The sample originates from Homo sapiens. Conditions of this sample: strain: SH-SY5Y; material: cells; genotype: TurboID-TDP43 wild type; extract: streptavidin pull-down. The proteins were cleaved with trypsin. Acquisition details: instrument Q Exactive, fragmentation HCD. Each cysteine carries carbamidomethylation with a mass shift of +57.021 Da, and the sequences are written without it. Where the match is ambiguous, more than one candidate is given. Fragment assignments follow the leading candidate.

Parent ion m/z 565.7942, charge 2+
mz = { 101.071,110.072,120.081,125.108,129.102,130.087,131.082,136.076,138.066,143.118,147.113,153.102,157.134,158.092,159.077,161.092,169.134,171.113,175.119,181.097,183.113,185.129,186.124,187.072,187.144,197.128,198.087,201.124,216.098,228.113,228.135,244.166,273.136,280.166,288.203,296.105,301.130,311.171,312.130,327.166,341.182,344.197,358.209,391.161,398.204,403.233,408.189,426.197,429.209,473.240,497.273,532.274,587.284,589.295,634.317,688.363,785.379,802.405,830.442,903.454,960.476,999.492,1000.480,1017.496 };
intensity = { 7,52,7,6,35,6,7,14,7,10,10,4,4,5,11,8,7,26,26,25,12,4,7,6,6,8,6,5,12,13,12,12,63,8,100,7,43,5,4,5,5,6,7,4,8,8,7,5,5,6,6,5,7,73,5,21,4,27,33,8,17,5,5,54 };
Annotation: 288.20: y2, 589.30: y5, 1017.50: y10, 802.41: y7, 175.12: y1, 171.11: b2, 688.36: y6, 960.48: y9, 228.14: b3, 216.10: internal TN, 159.08: internal GT, 143.12: a2, 403.23: y3, 903.45: y8, 131.08: internal GT-CO, 187.07: internal GE, 198.09: internal TN-H2O, 311.17: b4-H2O, 158.09: y1-NH3, 999.49: y10-H2O, 426.20: b5-NH3, 1000.48: y10-NH3, 532.27: y4, 153.10: b2-H2O, 785.38: y7-NH3
Assignment: IGGTNVGEDIR
Assignment confidence: very strong
Runners-up: none close
Mods: none
Molecular formula: C46H79N15O18
Mass error: +1.0 ppm
Matched intensity: 49%
Bonds covered: 10 of 10
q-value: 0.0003
Source protein: Eukaryotic initiation factor 4A-III (EIF4A3, P38919)
Position in protein: 141-151
Precursor neutral mass: 1129.574 Da
Order taken from the database: none